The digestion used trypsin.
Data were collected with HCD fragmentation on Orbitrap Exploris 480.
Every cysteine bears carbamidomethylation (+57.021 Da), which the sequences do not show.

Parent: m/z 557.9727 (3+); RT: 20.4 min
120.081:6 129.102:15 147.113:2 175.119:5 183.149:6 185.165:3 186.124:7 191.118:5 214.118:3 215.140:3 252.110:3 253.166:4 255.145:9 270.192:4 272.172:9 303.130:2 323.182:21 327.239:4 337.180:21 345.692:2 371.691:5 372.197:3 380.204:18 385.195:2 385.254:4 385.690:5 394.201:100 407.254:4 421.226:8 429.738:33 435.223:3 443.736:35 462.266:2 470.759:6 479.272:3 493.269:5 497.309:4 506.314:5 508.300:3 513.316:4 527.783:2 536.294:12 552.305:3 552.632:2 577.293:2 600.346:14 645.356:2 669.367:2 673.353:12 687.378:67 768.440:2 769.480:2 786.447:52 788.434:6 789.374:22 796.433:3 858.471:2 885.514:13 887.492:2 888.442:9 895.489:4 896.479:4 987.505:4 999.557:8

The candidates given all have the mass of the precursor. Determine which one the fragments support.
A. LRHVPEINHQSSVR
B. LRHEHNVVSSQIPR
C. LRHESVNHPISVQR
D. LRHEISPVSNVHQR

Pick B, LRHEHNVVSSQIPR.

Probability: 99%
Matched peaks: 175.119 y1, 272.172 y2, 385.254 y3, 513.316 y4, 600.346 y5, 687.378 y6, 786.447 y7, 885.514 y8, 999.557 y9, 270.192 b2, 407.254 b3, 536.294 b4, 673.353 b5, 337.180 b5²⁺, 394.201 b6²⁺, 443.736 b7²⁺, 493.269 b8²⁺, 255.145 y2-NH3, 669.367 y6-H2O, 768.440 y7-H2O, 253.166 b2-NH3, 385.195 b6-H2O²⁺, 385.690 b6-NH3²⁺, 435.223 b7-NH3²⁺, 527.783 b9-H2O²⁺, 508.300 a4, 645.356 a5, 186.124 int NV-CO, 214.118 int NV, 252.110 int HN, 303.130 int SSQ